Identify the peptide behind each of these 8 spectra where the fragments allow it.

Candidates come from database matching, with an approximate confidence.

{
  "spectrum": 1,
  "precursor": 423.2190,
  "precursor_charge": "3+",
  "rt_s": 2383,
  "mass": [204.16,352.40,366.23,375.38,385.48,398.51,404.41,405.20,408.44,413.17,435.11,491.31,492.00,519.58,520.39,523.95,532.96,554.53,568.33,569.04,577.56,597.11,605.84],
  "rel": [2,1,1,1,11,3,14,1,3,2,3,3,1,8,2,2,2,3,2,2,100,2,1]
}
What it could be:
- GGN[Deamidated]GIHVLWEGK 0.75
Precursor neutral mass: 1266.635 Da
Fragment ions: 204.16 y2+, 491.31 y8++, 577.56 y10++, 385.48 y10+++, 404.41 y11+++, 532.96 b10++, 568.33 y10-H2O++

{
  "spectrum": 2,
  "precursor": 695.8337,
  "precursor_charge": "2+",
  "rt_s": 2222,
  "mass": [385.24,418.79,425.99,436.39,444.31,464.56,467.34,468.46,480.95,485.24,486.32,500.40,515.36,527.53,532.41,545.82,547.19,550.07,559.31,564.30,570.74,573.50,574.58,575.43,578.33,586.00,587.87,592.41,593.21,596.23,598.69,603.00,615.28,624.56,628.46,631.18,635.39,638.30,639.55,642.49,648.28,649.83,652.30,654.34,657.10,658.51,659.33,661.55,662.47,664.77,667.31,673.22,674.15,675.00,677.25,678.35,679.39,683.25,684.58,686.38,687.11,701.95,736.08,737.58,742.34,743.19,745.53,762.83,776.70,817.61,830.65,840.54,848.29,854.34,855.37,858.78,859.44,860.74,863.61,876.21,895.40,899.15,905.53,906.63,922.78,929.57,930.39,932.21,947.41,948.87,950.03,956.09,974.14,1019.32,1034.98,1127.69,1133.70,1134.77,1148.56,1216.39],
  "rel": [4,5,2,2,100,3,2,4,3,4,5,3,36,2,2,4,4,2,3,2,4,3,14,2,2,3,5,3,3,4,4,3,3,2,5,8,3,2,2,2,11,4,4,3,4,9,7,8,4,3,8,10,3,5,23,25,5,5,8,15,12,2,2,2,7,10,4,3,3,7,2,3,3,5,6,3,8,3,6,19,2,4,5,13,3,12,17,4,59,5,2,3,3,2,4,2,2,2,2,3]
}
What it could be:
- ANADLYN[Deamidated]LAPGDR 0.95
Chemical formula: C59H91N17O22
Calculated monoisotopic mass: 1389.6525 Da
Precursor mass error: +0.3 ppm
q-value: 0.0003
Precursor neutral mass: 1389.653 Da
Fragment ions: 444.31 y4+, 515.36 y5+, 743.19 y7+, 906.63 y8+, 485.24 b5+, 648.28 b6+, 876.21 b8+, 947.41 b9+, 859.44 b8-NH3+, 929.57 b9-H2O+, 930.39 b9-NH3+, 687.11 prec-H2O++

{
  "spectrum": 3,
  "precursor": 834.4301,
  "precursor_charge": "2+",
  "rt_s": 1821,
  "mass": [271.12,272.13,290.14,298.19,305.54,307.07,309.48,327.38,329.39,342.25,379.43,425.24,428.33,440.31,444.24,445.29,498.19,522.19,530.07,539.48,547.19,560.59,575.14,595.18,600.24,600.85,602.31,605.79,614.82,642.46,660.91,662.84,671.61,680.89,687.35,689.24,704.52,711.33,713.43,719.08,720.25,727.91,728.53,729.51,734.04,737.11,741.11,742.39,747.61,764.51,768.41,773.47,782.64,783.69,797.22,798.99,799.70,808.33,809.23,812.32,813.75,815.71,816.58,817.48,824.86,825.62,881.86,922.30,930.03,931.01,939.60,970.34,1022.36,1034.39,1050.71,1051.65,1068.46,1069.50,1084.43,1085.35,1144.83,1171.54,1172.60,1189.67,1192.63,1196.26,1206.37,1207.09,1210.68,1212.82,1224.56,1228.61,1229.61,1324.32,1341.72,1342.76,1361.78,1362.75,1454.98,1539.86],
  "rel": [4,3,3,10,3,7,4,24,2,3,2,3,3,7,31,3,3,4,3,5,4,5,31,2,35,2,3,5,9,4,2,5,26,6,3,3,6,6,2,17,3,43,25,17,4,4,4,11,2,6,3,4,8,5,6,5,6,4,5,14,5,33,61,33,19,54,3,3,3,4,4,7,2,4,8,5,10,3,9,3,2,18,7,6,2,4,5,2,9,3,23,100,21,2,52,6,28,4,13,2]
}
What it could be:
- NVIIGSNQLEGVHC[Carbamidomethyl]K 0.99
Chemical formula: C70H118N22O23S
Calculated monoisotopic mass: 1666.8461 Da
Precursor mass error: -0.3 ppm
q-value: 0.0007
Precursor neutral mass: 1666.846 Da
Fragment ions: 307.07 y2+, 444.24 y3+, 600.24 y5+, 1084.43 y9+, 1171.54 y10+, 1228.61 y11+, 614.82 y11++, 1341.72 y12+, 671.61 y12++, 1454.98 y13+, 727.91 y13++, 327.38 b3+, 440.31 b4+, 939.60 b9+, 1068.46 b10+, 1224.56 b12+, 1361.78 b13+, 290.14 y2-NH3+, 711.33 y6-H2O+, 1210.68 y11-H2O+, 719.08 y13-H2O++, 1050.71 b10-H2O+, 825.62 prec-H2O++, 445.29 y3+ M+1, 1069.50 b10+ M+1, 1085.35 y9+ M+1, 1172.60 y10+ M+1, 1229.61 y11+ M+1, 1342.76 y12+ M+1, 1362.75 b13+ M+1

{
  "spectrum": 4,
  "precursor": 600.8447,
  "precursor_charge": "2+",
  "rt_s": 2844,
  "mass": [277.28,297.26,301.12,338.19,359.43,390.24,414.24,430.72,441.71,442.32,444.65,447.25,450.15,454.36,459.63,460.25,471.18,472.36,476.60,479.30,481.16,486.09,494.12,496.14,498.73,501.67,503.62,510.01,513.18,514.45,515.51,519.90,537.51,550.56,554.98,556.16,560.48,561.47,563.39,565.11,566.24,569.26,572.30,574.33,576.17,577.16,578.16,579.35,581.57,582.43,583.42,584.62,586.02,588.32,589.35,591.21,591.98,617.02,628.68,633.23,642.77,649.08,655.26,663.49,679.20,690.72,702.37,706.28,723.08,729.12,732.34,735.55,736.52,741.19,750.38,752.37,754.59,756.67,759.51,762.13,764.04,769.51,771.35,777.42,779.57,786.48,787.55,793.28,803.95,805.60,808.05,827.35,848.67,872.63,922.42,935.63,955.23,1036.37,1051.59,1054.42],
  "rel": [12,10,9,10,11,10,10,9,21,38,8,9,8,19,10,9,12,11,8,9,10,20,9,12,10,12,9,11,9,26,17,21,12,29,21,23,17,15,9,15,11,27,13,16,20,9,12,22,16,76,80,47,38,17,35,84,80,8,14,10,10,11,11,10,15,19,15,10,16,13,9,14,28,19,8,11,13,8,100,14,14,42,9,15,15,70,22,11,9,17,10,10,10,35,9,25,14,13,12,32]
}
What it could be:
- GGN[Deamidated]VLGLETIVK 0.98
Chemical formula: C53H93N13O18
Calculated monoisotopic mass: 1199.6762 Da
Precursor mass error: -1.1 ppm
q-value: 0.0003
Precursor neutral mass: 1199.675 Da
Fragment ions: 359.43 y3+, 589.35 y5+, 759.51 y7+, 872.63 y8+, 442.32 b5+, 414.24 a5+

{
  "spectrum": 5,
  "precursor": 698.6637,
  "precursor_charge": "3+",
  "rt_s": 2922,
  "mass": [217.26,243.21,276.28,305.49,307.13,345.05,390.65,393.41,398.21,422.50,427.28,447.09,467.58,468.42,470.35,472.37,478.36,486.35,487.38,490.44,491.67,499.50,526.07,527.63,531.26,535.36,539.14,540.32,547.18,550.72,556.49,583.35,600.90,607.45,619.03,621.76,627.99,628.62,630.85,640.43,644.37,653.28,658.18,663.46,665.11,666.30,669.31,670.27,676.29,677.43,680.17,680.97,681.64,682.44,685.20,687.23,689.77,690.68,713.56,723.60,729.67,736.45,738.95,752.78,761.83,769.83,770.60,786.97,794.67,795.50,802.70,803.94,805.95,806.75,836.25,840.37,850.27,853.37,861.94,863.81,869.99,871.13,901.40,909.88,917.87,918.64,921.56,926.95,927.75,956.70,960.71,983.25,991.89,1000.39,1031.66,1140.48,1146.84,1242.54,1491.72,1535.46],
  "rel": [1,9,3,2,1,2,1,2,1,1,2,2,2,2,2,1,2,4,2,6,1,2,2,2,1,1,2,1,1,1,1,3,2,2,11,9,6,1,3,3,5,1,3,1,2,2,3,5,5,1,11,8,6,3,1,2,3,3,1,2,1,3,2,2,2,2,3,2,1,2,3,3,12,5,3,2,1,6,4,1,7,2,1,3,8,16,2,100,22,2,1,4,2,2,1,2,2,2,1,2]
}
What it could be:
- IEIEAFHN[Deamidated]GNDFSETLTR 0.70
- IEIEAFHNGN[Deamidated]DFSETLTR 0.30
Positional isomers that this scan does not fully resolve.
Precursor neutral mass: 2092.969 Da
Fragment ions (first sequence): 276.28 y2+, 490.44 y4+, 427.28 y7++, 627.99 y11++, 769.83 y13++, 869.99 y15++, 243.21 b2+, 840.37 b7+, 621.76 b11++, 909.88 b16++, 619.03 y11-H2O++ or y5+, 917.87 y16-H2O++ or y16-NH3++

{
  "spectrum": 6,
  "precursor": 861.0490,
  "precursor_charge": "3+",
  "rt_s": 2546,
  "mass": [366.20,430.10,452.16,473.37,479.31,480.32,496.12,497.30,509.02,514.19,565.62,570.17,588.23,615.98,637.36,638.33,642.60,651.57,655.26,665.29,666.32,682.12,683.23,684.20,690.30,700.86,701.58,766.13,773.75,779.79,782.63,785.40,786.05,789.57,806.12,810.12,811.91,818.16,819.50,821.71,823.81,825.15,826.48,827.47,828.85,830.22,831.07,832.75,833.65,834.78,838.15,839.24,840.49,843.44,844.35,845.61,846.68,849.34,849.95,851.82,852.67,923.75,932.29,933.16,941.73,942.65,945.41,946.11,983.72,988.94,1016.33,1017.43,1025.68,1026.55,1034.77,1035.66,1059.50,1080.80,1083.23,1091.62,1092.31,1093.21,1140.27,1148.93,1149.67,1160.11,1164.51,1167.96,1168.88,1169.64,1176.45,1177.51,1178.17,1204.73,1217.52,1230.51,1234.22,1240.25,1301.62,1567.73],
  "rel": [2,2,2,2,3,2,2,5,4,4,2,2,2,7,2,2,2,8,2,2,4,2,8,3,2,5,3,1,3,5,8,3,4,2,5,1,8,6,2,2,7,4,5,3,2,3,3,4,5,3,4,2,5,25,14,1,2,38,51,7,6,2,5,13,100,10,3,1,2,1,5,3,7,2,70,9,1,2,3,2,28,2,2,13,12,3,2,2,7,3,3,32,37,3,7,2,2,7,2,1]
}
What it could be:
- LNGNDWC[Carbamidomethyl]GTYVATIARNSGTGC[Carbamidomethyl]GH 0.99
Chemical formula: C106H161N35O37S2
Calculated monoisotopic mass: 2580.1234 Da
Precursor mass error: +0.7 ppm
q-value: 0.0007
Precursor neutral mass: 2580.125 Da
Fragment ions: 588.23 y6+, 945.41 y9+, 1016.33 y10+, 615.98 y12++, 1301.62 y13+, 651.57 y13++, 700.86 y14++, 782.63 y15++, 941.73 y18++, 1034.77 y19++, 1092.31 y20++, 1148.93 y21++, 1177.51 y22++, 514.19 b5+, 570.17 y6-H2O+, 683.23 b6-NH3+, 843.44 b7-NH3+, 684.20 b6-NH3+ M+1, 844.35 b7-NH3+ M+1, 1017.43 y10+ M+1

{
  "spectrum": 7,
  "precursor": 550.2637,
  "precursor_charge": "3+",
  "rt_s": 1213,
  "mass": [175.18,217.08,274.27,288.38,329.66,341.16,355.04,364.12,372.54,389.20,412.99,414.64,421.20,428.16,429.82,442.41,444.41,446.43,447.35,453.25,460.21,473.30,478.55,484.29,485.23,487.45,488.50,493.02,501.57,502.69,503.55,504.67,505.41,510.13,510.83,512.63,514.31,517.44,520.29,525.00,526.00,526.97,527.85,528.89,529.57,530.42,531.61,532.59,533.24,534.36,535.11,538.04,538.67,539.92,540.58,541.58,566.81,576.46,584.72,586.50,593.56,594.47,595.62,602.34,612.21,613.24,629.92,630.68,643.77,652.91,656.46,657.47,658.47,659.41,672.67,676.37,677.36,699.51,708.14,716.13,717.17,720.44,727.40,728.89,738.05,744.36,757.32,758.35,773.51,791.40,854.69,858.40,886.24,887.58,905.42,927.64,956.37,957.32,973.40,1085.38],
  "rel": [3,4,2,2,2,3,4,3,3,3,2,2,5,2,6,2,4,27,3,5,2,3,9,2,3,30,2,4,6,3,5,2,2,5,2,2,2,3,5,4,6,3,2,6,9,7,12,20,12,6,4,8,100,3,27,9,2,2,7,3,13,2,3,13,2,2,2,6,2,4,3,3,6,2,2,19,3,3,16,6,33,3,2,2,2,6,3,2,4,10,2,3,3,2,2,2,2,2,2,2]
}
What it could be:
- SQ[Deamidated]KDGLNNDETGTLR 0.95
Chemical formula: C65H109N21O29
Calculated monoisotopic mass: 1647.7700 Da
Precursor mass error: -0.4 ppm
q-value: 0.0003
Precursor neutral mass: 1647.769 Da
Fragment ions: 175.18 y1+, 288.38 y2+, 389.20 y3+, 446.43 y4+, 676.37 y6+, 791.40 y7+, 905.42 y8+, 652.91 y12++, 717.17 y13++, 217.08 b2+, 460.21 b4+, 517.44 b5+, 744.36 b7+, 858.40 b8+, 973.40 b9+, 487.45 b9++, 708.14 y13-H2O++, 593.56 b11-H2O++, 478.55 y13+++ or b9-H2O++, 602.34 b11++ or a6+, 447.35 y4+ M+1, 677.36 y6+ M+1

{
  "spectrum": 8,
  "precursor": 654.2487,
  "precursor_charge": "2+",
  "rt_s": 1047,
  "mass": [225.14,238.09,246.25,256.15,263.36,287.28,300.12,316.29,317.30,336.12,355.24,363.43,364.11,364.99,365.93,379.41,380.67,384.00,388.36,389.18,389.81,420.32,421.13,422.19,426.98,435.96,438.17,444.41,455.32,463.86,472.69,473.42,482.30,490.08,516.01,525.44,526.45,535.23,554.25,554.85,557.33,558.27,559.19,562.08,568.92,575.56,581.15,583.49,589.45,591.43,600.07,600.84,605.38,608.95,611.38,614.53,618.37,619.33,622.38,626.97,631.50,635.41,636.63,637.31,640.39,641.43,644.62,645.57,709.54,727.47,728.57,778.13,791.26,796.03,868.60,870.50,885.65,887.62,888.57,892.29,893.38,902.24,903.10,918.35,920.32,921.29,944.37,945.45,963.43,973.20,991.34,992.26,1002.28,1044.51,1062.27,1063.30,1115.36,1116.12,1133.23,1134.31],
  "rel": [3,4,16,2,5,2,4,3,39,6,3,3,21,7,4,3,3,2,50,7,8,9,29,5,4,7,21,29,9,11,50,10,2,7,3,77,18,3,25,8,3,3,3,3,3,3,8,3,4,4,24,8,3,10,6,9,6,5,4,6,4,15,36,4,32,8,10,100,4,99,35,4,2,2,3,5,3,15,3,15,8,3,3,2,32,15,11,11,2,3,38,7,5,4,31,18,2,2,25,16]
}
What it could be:
- C[Pyro-carbamidomethyl]GYGC[Carbamidomethyl]SDHAAAR 0.75
Precursor neutral mass: 1306.483 Da
Fragment ions: 246.25 y2+, 317.30 y3+, 388.36 y4+, 525.44 y5+, 640.39 y6+, 727.47 y7+, 887.62 y8+, 444.41 y8++, 944.37 y9+, 472.69 y9++, 554.25 y10++, 364.11 b3+, 421.13 b4+, 581.15 b5+, 920.32 b8+, 991.34 b9+, 1062.27 b10+, 1133.23 b11+, 622.38 y6-H2O+, 870.50 y8-NH3+, 463.86 y9-H2O++, 902.24 b8-H2O+, 1044.51 b10-H2O+, 1115.36 b11-H2O+, 336.12 a3+, 892.29 a8+, 645.57 prec-H2O++, 364.99 b3+ M+1, 389.18 y4+ M+1, 422.19 b4+ M+1, 526.45 y5+ M+1, 641.43 y6+ M+1, 728.57 y7+ M+1, 888.57 y8+ M+1, 921.29 b8+ M+1, 992.26 b9+ M+1, 1063.30 b10+ M+1, 1134.31 b11+ M+1

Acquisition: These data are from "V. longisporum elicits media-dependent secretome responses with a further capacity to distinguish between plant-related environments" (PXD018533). organism=Verticillium longisporum. Sample details: strain: Vl43; material: culture supernatant (exoproteome); medium: simulated xylem medium; time: 4 days in test medium after 4 days pre-culture. Peptides were generated by digestion with trypsin. The instrument in this experiment was LTQ Orbitrap Velos; ions were fragmented by CID. Expect fragment mass errors of up to 0.5 m/z.